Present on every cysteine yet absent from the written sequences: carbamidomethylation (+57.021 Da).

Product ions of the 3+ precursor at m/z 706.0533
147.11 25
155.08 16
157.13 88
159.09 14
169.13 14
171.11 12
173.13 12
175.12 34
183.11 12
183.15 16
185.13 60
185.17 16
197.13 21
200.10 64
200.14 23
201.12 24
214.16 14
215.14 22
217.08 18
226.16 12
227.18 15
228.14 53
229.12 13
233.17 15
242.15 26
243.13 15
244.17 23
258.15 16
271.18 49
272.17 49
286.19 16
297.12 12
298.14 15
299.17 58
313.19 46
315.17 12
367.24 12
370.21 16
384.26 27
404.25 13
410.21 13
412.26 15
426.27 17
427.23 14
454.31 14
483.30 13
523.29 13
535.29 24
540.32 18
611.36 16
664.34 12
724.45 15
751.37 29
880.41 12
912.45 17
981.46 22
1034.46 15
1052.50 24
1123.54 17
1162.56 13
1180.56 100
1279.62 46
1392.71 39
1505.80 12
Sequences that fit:
* LAGGIAQILVGAATESEMKEK - firm
PTMs: none | Calculated mass: 2115.1246 Da | Share of listed intensity explained: 67% | Bond coverage: 18 of 20 | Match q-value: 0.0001 | Measured neutral mass: 2115.138 Da
Assignments:
147.11 25 y1
155.08 16 ?
157.13 88 a2
159.09 14 ?
169.13 14 ?
171.11 12 internal GI
173.13 12 ?
175.12 34 ?
183.11 12 ?
183.15 16 ?
185.13 60 b2
185.17 16 ?
197.13 21 ?
200.10 64 internal AQ
200.14 23 ?
201.12 24 ?
214.16 14 a3
215.14 22 ?
217.08 18 internal ES
226.16 12 ?
227.18 15 internal IL
228.14 53 internal GGI
229.12 13 ?
233.17 15 ?
242.15 26 b3
243.13 15 ?
244.17 23 ?
258.15 16 y2-18
271.18 49 a4
272.17 49 ?
286.19 16 ?
297.12 12 ?
298.14 15 ?
299.17 58 b4
313.19 46 internal IAQ
315.17 12 ?
367.24 12 ?
370.21 16 internal GIAQ
384.26 27 a5
404.25 13 y3
410.21 13 ?
412.26 15 b5
426.27 17 internal IAQI
427.23 14 ?
454.31 14 internal QILV
483.30 13 b6
523.29 13 ?
535.29 24 y4
540.32 18 ?
611.36 16 b7
664.34 12 y5
724.45 15 b8
751.37 29 y6
880.41 12 y7
912.45 17 ?
981.46 22 y8
1034.46 15 ?
1052.50 24 y9
1123.54 17 y10
1162.56 13 y11-18
1180.56 100 y11
1279.62 46 y12
1392.71 39 y13
1505.80 12 y14

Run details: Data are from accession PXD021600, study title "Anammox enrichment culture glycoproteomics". The study covers Candidatus Kuenenia stuttgartensis and Candidatus Brocadia sapporoensis. Sample details: material: enrichment culture biomass. Proteins were digested with trypsin. Fragmentation: HCD; instrument: Q Exactive.